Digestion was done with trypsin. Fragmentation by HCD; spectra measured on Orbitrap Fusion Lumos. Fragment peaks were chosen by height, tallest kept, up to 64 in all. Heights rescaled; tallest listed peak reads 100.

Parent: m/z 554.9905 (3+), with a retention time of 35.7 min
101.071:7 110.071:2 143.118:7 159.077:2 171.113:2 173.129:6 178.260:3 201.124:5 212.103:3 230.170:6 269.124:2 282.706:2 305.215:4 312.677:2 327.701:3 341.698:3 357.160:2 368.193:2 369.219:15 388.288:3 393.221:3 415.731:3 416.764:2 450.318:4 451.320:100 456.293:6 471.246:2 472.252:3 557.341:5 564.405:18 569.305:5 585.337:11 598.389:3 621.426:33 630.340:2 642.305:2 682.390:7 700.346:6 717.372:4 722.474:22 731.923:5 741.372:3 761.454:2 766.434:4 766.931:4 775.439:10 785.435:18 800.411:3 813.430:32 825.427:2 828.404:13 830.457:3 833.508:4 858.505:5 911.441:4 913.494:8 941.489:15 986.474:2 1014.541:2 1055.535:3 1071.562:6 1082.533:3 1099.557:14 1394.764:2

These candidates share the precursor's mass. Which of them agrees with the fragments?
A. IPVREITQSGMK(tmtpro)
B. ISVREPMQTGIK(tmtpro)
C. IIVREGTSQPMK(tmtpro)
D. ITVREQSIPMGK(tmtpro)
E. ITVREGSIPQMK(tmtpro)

B, sequence ISVREPMQTGIK(tmtpro).

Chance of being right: 0.99
Peak assignments: 451.320 = y1 +K(tmtpro), 564.405 = y2 +I, 282.706 = y2^2+, 621.426 = y3 +G, 722.474 = y4 +T, 731.923 = y10^2+, 775.439 = y11^2+ +S, 201.124 = b2 +IS, 456.293 = b4 +VR, 585.337 = b5 +E, 682.390 = b6 +P, 341.698 = b6^2+, 813.430 = b7 +M, 941.489 = b8 +Q, 471.246 = b8^2+, 1099.557 = b10 +TG, 833.508 = y5-NH3, 416.764 = y5-H2O^2+, 766.434 = y11-H2O^2+, 766.931 = y11-NH3^2+, 1082.533 = b10-NH3, 173.129 = a2, 557.341 = a5, 785.435 = a7, 913.494 = a8, 1071.562 = a10, 143.118 = internal-GI-CO, 159.077 = internal-TG, 171.113 = internal-GI, 357.160 = internal-PMQ, 472.252 = internal-SVRE, 101.071 = Imm-Q, 305.215 = intact tag